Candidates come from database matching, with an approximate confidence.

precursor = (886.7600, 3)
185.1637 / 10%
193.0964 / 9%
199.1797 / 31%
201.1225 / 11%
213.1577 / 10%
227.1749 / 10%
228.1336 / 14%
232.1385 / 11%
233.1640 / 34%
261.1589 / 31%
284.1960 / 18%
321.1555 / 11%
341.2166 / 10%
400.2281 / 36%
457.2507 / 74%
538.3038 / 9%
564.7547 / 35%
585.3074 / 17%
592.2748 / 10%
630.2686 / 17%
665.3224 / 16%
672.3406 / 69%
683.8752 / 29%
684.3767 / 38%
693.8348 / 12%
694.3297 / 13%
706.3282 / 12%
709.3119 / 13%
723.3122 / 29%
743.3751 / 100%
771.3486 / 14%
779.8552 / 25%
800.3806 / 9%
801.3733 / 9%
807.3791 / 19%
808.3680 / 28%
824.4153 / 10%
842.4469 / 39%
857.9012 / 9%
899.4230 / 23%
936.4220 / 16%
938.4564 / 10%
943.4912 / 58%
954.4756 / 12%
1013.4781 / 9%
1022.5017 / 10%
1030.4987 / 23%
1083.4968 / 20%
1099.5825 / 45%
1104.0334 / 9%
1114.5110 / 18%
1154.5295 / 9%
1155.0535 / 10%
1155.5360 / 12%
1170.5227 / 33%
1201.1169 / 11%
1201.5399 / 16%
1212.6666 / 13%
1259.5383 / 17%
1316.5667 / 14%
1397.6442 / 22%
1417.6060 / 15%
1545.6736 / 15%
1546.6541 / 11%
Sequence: NDPGHHIIEDMWLGVTVASQGPAGR at M+1
P(correct): 90%
PTMs: none | Calculated mass: 2656.2816 Da | Protein match: Integrin alpha-3 (ITGA3, P26006) | Residues: 112-136 | Observed mass: 2657.258 Da (M+1 peak) | Order taken from the database: N1-I7, I8-E9, P22-A23, G24-R25
Identified fragments: 199.18: internal II-CO; 201.12: internal VT; 227.17: internal II; 232.14: y2; 400.23: y4; 457.25: y5; 564.75: b10 2+; 585.31: y6; 630.27: b11 2+; 672.34: y7; 723.31: b12 2+; 743.38: y8; 771.35: b7; 779.86: b13 2+; 808.37: b14 2+; 842.45: y9; 857.90: b15 2+; 899.42: b16-H2O 2+; 943.49: y10; 1013.48: b9; 1099.58: y12; 1212.67: y13; 1259.54: b11

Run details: Source organism: Homo sapiens. Sample details: material: glioblastoma cell line cells. Fragmentation: HCD.